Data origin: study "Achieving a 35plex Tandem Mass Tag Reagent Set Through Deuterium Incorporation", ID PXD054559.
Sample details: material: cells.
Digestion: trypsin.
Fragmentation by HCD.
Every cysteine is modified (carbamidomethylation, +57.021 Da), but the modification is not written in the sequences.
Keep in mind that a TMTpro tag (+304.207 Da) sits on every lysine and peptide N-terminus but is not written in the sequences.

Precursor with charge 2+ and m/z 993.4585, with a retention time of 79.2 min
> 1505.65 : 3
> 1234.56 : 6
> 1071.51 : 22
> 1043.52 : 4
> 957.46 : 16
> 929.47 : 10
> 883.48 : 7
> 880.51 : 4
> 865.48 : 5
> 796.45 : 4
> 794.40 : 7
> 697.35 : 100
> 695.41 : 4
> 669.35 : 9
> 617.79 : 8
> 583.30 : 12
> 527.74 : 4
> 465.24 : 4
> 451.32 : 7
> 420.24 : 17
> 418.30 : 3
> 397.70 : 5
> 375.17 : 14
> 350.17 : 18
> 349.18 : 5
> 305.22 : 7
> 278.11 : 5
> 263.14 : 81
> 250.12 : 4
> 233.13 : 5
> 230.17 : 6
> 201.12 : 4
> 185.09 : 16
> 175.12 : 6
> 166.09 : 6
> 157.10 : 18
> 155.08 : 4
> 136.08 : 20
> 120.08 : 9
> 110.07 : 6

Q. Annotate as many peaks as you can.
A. y1 +F (166.09), y2 +P (263.14), y3 +S (350.17), b1 +D (420.24), b2 +Y (583.30), b3 +N (697.35), b4 +P (794.40), b5 +Y (957.46), b6 +N (1071.51), b7 +Y (1234.56), b10-18 (1505.65), a3 (669.35), a5 (929.47), int. SP-28 (157.10), int. SP (185.09), int. SI (201.12), int. YN-28 (250.12), int. YN (278.11), int. YNP (375.17), F immonium (120.08), Y immonium (136.08), tag ion (305.22)

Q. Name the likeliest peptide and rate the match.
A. DYNPYNYSDSISPF 0.99